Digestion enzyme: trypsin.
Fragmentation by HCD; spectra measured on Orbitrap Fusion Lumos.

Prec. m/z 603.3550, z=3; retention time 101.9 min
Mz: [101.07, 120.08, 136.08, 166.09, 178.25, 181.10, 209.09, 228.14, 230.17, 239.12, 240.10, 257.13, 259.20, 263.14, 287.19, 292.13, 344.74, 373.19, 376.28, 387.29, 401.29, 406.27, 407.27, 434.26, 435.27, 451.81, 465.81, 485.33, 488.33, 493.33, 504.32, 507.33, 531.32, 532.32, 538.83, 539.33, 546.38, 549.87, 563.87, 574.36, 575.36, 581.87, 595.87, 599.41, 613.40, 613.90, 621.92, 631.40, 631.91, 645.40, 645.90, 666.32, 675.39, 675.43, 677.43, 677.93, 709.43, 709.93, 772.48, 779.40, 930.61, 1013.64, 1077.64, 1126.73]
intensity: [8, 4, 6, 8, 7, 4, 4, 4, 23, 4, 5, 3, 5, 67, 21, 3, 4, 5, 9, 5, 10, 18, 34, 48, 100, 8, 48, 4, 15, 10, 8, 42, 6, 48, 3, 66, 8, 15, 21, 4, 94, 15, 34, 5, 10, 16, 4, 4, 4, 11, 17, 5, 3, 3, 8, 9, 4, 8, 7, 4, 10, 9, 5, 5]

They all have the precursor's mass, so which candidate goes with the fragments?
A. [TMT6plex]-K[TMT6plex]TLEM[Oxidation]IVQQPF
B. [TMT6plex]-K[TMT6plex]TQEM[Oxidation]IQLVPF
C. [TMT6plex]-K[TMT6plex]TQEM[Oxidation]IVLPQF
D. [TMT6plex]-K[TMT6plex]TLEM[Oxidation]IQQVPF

[TMT6plex]-K[TMT6plex]TLEM[Oxidation]IVQQPF, listed as A. b and y ion matches: 11 for A, 3 for B, 3 for C and 9 for D.

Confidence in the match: high, 99%
Assignments:
166.09: y1
263.14: y2
344.74: b2²⁺
401.29: b3²⁺
930.61: b4
465.81: b4²⁺
1077.64: b5
539.33: b5²⁺
595.87: b6²⁺
645.40: b7²⁺
709.43: b8²⁺
373.19: y3-H2O
1013.64: b5-CH4SO
1126.73: b6-CH4SO
101.07: Q immonium
120.08: F immonium
230.17: intact tag
645.90: b7²⁺+i